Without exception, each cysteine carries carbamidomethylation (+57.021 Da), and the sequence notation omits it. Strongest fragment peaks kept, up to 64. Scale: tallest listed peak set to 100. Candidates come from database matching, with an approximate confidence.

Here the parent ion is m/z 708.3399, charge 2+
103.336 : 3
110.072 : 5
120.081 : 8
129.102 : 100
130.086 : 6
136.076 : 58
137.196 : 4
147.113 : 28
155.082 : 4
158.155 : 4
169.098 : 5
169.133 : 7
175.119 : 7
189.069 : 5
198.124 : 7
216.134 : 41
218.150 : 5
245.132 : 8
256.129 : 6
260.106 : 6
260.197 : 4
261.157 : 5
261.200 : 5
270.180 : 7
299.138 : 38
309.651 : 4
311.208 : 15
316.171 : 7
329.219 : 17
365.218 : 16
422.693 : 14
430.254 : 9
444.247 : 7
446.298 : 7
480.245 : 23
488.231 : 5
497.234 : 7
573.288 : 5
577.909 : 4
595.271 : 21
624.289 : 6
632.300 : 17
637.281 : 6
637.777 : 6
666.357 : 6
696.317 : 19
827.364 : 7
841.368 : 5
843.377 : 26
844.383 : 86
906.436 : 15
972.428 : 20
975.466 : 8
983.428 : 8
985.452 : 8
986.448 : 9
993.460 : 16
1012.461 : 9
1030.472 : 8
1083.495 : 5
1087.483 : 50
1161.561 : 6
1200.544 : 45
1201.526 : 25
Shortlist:
1. SKLDEFTN(+0.98)DFAK	99%
Modified residues: deamidation on N8 | Error: +2.6 ppm | Bond coverage: 10 of 11 | Taxon: Homo sapiens
Ion assignments:
imm. F: 120.081
y1-H2O: 129.102
y1-NH3: 130.086
y1: 147.113
b2-H2O: 198.124
b2: 216.134
y2: 218.150
b3-H2O: 311.208
b3: 329.219
y3: 365.218
b4: 444.247
y4: 480.245
b5: 573.288
y5: 595.271
y6: 696.317
y8: 972.428
y10: 1200.544

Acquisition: Species: Homo sapiens. Conditions of this sample: strain: HEK293T; material: cells. Cleaved with trypsin. Fragmentation was carried out by HCD.